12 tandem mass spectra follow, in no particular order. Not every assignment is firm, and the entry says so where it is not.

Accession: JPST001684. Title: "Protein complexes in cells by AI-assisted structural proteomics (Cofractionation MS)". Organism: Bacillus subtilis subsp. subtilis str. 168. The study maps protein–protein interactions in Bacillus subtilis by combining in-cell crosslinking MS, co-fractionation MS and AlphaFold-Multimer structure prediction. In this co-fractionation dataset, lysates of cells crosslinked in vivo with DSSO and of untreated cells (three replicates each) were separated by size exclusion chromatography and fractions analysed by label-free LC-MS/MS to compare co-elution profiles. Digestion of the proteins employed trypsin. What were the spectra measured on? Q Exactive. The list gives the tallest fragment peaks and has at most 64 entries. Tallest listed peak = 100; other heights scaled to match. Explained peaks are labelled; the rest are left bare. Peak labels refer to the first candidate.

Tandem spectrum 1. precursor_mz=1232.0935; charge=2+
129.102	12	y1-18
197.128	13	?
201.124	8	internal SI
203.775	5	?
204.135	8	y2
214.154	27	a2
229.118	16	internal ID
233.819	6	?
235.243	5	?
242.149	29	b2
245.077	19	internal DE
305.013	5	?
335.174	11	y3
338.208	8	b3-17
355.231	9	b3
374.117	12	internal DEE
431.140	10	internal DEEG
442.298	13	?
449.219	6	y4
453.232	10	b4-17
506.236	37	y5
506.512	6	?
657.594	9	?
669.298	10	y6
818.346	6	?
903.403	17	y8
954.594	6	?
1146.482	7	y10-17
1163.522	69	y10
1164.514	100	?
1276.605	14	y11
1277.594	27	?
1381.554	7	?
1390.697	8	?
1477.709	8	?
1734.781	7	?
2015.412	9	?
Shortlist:
- QLIDEEGAESILPYSFYGNMGK at M+2 | very likely, 90%

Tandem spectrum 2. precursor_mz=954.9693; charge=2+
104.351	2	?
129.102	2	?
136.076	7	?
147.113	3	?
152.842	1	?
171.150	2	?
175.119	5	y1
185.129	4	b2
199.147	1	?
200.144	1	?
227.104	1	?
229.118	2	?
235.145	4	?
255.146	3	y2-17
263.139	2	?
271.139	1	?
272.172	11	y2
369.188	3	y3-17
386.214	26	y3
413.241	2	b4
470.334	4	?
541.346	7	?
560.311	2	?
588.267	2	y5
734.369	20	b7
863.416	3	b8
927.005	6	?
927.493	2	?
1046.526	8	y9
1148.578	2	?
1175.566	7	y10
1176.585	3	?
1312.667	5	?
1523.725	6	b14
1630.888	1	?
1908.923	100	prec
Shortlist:
- IAVELADEPIFTSDNPR with a sodium ion in place of a proton (+21.982 Da); the site is not settled | very likely, 90%

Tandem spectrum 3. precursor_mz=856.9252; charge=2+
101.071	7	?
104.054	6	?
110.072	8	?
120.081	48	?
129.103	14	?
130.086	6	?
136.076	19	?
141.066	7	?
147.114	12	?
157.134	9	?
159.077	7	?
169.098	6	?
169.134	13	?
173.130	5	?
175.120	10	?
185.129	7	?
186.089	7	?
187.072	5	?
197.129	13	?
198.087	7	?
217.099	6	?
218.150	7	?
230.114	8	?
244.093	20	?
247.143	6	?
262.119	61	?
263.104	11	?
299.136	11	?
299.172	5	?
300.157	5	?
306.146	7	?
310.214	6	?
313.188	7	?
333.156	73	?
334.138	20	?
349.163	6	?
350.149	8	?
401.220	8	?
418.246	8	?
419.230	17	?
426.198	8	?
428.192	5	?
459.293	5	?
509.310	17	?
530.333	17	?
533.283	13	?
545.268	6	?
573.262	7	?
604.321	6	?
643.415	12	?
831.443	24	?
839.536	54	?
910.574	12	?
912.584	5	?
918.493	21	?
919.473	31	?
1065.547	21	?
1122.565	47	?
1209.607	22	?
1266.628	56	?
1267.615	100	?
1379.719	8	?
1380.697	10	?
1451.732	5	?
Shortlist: no peptide assigned

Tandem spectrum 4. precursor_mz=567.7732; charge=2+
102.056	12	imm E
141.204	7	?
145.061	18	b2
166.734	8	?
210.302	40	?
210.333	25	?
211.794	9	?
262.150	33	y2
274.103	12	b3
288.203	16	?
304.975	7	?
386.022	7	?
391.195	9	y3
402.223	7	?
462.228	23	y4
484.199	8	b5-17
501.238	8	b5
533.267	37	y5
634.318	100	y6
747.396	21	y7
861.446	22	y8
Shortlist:
- SGENLTAAESR | near certain, 99%

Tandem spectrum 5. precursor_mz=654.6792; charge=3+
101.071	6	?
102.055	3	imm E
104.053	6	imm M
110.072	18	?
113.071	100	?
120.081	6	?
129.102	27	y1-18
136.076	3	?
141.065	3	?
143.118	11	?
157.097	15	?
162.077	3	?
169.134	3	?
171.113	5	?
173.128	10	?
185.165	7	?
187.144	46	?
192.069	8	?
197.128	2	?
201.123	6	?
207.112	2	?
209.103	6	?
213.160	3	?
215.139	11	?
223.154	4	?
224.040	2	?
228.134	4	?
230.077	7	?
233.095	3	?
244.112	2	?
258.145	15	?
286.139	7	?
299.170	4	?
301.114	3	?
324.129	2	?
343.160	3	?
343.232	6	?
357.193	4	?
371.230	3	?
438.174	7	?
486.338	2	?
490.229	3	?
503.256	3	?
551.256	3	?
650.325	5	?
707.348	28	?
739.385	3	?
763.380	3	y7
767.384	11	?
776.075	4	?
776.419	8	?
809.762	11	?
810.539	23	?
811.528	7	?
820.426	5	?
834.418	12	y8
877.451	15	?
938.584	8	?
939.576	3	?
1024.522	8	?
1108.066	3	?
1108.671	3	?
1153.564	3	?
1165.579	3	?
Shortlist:
- MNKTE[+14.0157]LINAVAEASELSK | long shot, 35%

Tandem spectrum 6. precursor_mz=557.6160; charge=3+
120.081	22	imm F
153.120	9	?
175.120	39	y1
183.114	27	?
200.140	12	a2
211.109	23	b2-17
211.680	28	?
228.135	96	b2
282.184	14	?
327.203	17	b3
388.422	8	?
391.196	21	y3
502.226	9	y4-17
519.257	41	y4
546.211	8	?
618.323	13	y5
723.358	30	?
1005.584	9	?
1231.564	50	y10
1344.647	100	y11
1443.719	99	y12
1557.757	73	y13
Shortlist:
- LNVLDSIEFVQSER with a sodium ion in place of a proton (+21.982 Da) (unlocalised) | very likely, 90%

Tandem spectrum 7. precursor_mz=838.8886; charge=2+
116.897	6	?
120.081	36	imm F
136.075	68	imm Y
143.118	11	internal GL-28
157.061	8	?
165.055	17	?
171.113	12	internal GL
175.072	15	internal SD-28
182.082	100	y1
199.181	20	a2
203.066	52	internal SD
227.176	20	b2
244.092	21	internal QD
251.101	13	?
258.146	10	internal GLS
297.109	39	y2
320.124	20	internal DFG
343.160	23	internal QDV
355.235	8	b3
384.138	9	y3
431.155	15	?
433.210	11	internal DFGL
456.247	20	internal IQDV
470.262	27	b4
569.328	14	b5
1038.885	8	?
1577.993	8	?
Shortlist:
- LIQDVYEDFGLSDY | near certain, 99%

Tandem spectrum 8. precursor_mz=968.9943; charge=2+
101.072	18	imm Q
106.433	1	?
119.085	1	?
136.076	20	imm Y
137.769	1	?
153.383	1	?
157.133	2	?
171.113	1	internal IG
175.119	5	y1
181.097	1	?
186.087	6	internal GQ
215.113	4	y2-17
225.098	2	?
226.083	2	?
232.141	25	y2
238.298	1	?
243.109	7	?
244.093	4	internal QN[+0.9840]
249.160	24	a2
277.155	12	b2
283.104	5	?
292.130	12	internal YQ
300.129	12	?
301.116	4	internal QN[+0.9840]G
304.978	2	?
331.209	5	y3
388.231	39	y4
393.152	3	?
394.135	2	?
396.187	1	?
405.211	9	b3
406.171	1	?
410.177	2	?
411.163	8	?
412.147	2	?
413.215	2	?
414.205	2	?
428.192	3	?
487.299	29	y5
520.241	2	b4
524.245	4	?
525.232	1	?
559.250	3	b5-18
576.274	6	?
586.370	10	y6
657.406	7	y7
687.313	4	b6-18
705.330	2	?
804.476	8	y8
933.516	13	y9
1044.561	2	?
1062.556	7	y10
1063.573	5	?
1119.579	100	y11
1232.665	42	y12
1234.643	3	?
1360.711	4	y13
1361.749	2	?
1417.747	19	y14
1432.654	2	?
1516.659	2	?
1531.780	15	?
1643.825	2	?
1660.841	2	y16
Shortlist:
- LYQN[+0.9840]GQIGEEFAVVGVGR | very likely, 90%
- LYQ[+0.9840]NGQIGEEFAVVGVGR | long shot, 5%

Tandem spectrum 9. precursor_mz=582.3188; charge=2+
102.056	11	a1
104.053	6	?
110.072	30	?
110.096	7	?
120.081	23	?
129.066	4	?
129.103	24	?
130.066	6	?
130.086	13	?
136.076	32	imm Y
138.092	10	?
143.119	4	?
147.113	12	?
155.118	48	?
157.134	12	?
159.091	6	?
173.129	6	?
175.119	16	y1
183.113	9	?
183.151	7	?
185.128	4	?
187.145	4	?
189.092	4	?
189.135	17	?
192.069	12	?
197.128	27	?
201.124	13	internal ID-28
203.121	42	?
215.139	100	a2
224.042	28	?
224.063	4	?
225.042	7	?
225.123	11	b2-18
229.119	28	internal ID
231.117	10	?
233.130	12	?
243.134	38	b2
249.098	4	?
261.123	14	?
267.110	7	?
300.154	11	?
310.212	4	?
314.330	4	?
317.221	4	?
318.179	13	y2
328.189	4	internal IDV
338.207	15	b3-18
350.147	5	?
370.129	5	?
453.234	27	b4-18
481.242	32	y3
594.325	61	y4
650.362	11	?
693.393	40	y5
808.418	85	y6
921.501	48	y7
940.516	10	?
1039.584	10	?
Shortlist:
- ELIDVLYE[+14.0157]R | very likely, 85%
- ELIDVLYER[+14.0157] | long shot, 5%

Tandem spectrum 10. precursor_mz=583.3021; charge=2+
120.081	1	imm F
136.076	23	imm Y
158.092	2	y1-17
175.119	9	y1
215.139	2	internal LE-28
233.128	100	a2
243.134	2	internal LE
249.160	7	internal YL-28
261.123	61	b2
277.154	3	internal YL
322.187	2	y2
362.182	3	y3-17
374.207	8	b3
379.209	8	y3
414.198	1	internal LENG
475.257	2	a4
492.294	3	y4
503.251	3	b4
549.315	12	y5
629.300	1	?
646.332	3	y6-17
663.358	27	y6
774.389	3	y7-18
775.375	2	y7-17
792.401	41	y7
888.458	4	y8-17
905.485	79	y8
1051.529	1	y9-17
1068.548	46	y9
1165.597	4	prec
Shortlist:
- PYLENGIGFR | near certain, 99%

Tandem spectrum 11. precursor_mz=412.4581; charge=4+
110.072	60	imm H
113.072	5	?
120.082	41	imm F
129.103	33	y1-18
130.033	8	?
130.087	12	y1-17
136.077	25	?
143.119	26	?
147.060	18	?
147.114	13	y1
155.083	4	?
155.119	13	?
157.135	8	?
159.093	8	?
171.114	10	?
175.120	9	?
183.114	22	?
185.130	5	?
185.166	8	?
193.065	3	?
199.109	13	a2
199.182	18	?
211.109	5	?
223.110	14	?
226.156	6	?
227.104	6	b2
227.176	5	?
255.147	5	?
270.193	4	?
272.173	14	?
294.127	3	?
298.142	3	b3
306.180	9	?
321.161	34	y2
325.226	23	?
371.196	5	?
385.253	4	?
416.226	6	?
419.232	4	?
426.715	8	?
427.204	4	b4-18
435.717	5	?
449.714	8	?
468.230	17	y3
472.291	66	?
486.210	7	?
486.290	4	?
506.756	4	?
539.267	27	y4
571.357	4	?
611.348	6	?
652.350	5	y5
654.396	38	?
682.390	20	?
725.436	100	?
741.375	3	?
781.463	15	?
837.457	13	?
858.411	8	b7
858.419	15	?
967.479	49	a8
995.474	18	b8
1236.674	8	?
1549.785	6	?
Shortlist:
- PEAFREQHLAFC[+71.0371]K | very likely, 90%

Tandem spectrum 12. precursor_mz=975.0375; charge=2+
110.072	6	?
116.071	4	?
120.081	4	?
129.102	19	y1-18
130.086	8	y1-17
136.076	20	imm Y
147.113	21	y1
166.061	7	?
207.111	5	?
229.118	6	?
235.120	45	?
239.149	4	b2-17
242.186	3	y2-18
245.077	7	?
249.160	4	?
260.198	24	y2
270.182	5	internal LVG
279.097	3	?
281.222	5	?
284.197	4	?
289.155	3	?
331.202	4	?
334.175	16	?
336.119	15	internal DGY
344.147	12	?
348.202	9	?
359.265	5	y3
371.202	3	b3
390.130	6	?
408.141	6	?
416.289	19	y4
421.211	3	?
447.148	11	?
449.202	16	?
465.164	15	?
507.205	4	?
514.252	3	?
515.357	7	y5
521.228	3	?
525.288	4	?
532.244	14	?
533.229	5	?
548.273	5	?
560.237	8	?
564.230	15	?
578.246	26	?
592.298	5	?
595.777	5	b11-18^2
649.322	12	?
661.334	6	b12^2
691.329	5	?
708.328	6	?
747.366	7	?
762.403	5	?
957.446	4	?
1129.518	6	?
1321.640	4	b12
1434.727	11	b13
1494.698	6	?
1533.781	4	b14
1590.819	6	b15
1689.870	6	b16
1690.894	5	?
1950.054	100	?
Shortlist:
- VRDGYGQTE[+14.0157]STLLVGVLK | long shot, 30%